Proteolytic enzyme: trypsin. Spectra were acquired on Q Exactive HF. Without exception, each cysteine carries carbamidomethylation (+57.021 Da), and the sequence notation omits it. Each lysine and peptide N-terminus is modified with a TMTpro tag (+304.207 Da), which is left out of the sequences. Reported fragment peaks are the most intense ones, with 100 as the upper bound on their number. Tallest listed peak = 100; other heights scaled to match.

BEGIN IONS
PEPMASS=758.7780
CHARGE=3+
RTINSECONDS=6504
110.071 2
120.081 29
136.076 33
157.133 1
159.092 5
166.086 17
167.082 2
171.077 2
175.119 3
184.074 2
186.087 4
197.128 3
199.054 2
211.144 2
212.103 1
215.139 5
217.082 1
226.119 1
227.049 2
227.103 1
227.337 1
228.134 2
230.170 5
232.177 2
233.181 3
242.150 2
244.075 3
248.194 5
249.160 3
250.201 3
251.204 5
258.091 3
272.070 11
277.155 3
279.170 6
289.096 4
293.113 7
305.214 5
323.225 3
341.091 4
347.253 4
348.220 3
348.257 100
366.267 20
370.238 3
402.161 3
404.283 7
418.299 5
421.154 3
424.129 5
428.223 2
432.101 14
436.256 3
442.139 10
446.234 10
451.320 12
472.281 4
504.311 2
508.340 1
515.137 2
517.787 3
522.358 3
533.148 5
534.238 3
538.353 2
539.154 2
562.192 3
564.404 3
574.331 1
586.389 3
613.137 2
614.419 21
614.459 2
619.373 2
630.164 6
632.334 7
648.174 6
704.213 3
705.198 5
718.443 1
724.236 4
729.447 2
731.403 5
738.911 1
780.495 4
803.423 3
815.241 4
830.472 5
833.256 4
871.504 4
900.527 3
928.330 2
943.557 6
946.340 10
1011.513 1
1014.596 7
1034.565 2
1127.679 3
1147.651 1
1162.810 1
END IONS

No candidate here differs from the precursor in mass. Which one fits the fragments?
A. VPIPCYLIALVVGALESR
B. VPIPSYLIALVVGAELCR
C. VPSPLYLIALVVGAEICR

Choice A (VPIPCYLIALVVGALESR).

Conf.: 99%
Peak assignments: y1 (175.12); y6 (632.33); y7 (731.40); y8 (830.47); y9 (943.56); y9 2+ (472.28); y10 (1014.60); y11 (1127.68); b1 (404.28); b3 (614.42); b5 (871.50); b6 (1034.57); b7 (1147.65); immonium Y (136.08); intact tag (305.21)